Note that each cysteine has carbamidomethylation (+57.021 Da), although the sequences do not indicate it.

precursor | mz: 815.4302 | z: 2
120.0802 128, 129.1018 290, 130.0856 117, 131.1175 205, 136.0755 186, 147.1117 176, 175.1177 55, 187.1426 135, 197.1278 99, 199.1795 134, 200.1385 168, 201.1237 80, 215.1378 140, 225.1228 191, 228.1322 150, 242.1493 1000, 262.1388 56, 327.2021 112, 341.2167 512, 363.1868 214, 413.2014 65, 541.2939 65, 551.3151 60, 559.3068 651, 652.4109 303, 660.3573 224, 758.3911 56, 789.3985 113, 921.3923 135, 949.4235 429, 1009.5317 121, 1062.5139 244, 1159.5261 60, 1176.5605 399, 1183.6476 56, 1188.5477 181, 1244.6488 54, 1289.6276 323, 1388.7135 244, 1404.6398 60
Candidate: LQVLNLCETPVTDK
P(correct): 99%
PTMs: only the fixed ones
Mass error: +0.9 ppm
Cleavages seen: 11 of 13
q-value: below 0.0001
Neutral mass: 1628.846 Da
Residues whose order the peaks leave open: L1-Q2, P10-V11
Interpreted peaks:
120.0802 128 <?>, 129.1018 290 <y(1)-H2O+>, 130.0856 117 <y(1)-NH3+>, 131.1175 205 <?>, 136.0755 186 <?>, 147.1117 176 <y(1)+>, 175.1177 55 <?>, 187.1426 135 <?>, 197.1278 99 <internal PV>, 199.1795 134 <?>, 200.1385 168 <internal QV-CO>, 201.1237 80 <internal VT>, 215.1378 140 <?>, 225.1228 191 <b(2)-NH3+>, 228.1322 150 <internal QV>, 242.1493 1000 <b(2)+>, 262.1388 56 <y(2)+>, 327.2021 112 <internal VLN>, 341.2167 512 <b(3)+>, 363.1868 214 <y(3)+>, 413.2014 65 <internal PVTD>, 541.2939 65 <y(5)-H2O+>, 551.3151 60 <b(5)-NH3+>, 559.3068 651 <y(5)+>, 652.4109 303 <?>, 660.3573 224 <y(6)+>, 758.3911 56 <?>, 789.3985 113 <y(7)+>, 921.3923 135 <?>, 949.4235 429 <y(8)+>, 1009.5317 121 <?>, 1062.5139 244 <y(9)+>, 1159.5261 60 <y(10)-NH3+>, 1176.5605 399 <y(10)+>, 1183.6476 56 <?>, 1188.5477 181 <?>, 1244.6488 54 <?>, 1289.6276 323 <y(11)+>, 1388.7135 244 <y(12)+>, 1404.6398 60 <?>

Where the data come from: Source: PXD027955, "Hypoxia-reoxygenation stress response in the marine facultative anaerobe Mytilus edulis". Origin (species): Mytilus edulis. Experimental condition: material: digestive gland mitochondria; extract: phosphoprotein enrichment; treatment: normoxic control. The peptides come from proteins digested with trypsin. MS used: Q Exactive.